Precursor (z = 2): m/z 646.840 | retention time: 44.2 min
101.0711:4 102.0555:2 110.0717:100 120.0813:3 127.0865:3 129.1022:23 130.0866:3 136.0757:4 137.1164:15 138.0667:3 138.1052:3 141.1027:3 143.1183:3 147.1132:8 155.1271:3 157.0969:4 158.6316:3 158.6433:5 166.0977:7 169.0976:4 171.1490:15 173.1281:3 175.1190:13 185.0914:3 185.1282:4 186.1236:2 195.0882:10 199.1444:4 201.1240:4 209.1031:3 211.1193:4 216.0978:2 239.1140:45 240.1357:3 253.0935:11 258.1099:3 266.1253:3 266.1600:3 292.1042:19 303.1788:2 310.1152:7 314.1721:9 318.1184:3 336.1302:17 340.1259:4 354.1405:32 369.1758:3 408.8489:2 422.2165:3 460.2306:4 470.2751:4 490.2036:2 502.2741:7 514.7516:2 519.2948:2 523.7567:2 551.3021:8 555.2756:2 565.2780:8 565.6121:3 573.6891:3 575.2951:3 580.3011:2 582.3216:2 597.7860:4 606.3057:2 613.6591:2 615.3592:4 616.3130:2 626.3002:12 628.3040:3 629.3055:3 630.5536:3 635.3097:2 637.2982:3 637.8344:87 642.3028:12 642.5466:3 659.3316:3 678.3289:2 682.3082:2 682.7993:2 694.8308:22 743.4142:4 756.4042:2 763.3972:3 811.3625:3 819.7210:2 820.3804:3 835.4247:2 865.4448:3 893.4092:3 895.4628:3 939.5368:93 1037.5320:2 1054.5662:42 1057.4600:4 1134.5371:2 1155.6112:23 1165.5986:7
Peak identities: 175.12 = y1; 303.18 = y3; 502.27 = y5; 615.36 = y6; 743.41 = y7; 939.54 = y9; 470.28 = y9²⁺; 1054.57 = y10; 1155.61 = y11; 239.11 = b2; 354.14 = b3; 678.33 = b6; 460.23 = b8²⁺; 1037.53 = y10-NH3; 336.13 = b3-H2O; 211.12 = a2; 637.83 = precursor-H2O²⁺; 101.07 = imm. Q; 110.07 = imm. H
Top candidate: HTDPVQLQAAGR
Est. probability: 99%
PTMs: none; Monoisotopic mass: 1291.6633 Da; Matched intensity: 56%; Protein: GRB2-related adapter protein 2 (GRAP2, O75791); Protein positions: 261-272; Organism: Homo sapiens; Observed mass: 1291.665 Da; Order not shown by the fragments: P4-V5, A10-G11

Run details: Species of origin: Homo sapiens. Proteins were proteolysed with trypsin. The fragmentation method was HCD.